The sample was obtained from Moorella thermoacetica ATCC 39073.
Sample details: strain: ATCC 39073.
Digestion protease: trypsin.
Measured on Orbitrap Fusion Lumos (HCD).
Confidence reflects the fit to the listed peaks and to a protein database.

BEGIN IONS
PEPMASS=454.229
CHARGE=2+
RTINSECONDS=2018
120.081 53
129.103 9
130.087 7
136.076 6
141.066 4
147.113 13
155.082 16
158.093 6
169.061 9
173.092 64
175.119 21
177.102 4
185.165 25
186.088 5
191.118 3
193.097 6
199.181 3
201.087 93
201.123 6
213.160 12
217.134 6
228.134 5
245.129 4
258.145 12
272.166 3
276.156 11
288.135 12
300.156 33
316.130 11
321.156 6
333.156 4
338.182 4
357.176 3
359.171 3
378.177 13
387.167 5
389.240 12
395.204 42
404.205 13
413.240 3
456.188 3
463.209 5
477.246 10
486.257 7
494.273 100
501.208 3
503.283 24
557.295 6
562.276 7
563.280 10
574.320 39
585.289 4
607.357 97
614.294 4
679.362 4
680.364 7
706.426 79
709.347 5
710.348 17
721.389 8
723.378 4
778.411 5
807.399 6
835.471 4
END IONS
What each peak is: 120.081 is immonium F, 574.320 is y5, 503.283 is y4, 147.113 is y1, 389.240 is y3, 258.145 is y2-H2O, 276.156 is y2, 316.130 is b3-H2O, 169.061 is b2-H2O, 129.103 is y1-H2O, 721.389 is y6, 130.087 is y1-NH3, 486.257 is y4-NH3, 557.295 is y5-NH3, 778.411 is y7, 387.167 is b4-H2O, 614.294 is b6-H2O, 333.156 is FAN internal, 501.208 is b5-H2O, 357.176 is NLE internal
Sequences that fit:
1. EGFANLEK - secure
PTMs: none
Monoisotopic mass: 906.4447 Da
Intensity explained: 24%
Bond coverage: 7 of 7
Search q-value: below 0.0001
Precursor neutral mass: 906.443 Da
Probable co-eluting peptide: AEVIVGYR [z=2] - 175.119 is y1, 201.087 is b2, 300.156 is b3, 338.182 is y2, 395.204 is y3, 413.240 is b4, 494.273 is y4, 607.357 is y5, 706.426 is y6, 835.471 is y7